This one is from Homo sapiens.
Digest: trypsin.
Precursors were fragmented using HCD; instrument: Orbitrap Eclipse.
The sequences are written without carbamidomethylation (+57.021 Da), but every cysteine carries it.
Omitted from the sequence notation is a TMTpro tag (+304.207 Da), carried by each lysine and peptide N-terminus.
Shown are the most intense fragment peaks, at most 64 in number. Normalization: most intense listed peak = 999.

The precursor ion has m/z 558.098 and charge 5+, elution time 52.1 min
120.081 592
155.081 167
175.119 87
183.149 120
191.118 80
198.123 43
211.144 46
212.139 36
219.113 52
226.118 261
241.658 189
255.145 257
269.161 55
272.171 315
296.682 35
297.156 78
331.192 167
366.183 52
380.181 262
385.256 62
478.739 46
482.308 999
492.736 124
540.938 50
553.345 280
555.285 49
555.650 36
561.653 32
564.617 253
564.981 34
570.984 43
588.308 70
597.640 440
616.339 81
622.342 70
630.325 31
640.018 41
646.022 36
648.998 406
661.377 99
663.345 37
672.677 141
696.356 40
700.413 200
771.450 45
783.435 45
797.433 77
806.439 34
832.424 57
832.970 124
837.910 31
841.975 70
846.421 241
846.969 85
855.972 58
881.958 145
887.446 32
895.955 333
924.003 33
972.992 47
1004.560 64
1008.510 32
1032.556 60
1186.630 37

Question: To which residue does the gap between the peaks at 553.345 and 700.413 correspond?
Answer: The gap is 147.068, which matches phenylalanine (F), residue mass 147.068.

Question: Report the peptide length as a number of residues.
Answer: The peptide is 24 residues long.

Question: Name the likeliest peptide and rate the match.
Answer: MRS(+79.97)PQPARPGSAAVPGAAFAPIPR
How sure: firm
Competing matches: none

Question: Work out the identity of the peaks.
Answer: y4 (482.308); immonium F (120.081); b14+++ (597.640); b16+++ (648.998); b14++ (895.955); y2 (272.171); y5 (553.345); b3++ (380.181); internal PQ (226.118); y2-NH3 (255.145); b13+++ (564.617); b13++ (846.421); y6 (700.413); y4++ (241.658); internal PG (155.081); b3-H3PO4++ (331.192); b17+++ (672.677); b5++ (492.736); internal PI-CO (183.149); b3-H3PO4 (661.377); y1 (175.119); b14-H3PO4++ (846.969); internal AF-CO (191.118); internal QPA (297.156); b13-H3PO4++ (797.433); y3 (385.256); internal AF (219.113); b12+++ (540.938); b16++ (972.992); internal PI (211.144); y7 (771.450); internal PQ-CO (198.123); b18+++ (696.356); b2++ (296.682); b16-H3PO4++ (924.003); b14-NH3++ (887.446); b17++ (1008.510); b13-NH3++ (837.910)